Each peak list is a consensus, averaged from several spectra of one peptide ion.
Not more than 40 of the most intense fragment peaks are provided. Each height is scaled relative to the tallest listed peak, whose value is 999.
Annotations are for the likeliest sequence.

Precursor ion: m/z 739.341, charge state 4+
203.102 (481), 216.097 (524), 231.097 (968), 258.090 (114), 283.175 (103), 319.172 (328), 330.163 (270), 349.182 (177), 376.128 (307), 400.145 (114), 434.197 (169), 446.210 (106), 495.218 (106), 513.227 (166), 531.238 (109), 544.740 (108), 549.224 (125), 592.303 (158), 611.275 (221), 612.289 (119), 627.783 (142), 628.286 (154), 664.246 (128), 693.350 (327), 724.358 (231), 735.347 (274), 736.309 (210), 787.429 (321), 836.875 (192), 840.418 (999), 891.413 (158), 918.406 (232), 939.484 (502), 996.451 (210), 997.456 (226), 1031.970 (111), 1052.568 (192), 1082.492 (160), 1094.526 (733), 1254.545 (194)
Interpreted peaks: 319.17: y3 | 434.20: y4 | 549.22: y5 | 664.25: y6 | 891.41: y8 | 446.21: y8++ | 836.88: y17++ | 918.41: y18++ | 996.45: y20++ | 1031.97: y21++ | 1082.49: y22++ | 231.10: b2 | 330.16: b3 | 544.74: y10-NH3++ | 628.29: b7-CH4SO | 203.10: a2
ID: TEVAGM(ox)SVTAGVYGAAGHSSVDVKDDDGSR - probable
Modified residues: oxidation on M6
Chemical formula: C120H192N36O49S
Theoretical neutral mass: 2953.3360 Da
Bond coverage: 12 of 29
Protein: Antigen 43 (flu, P39180)
Position in protein: 785-814
Order not shown by the fragments: T1-E2, A4-V8, G11-V12, G14-D22, V23-K24, G28-R30

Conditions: The sample was sourced from Escherichia coli. Fragmentation mode: HCD.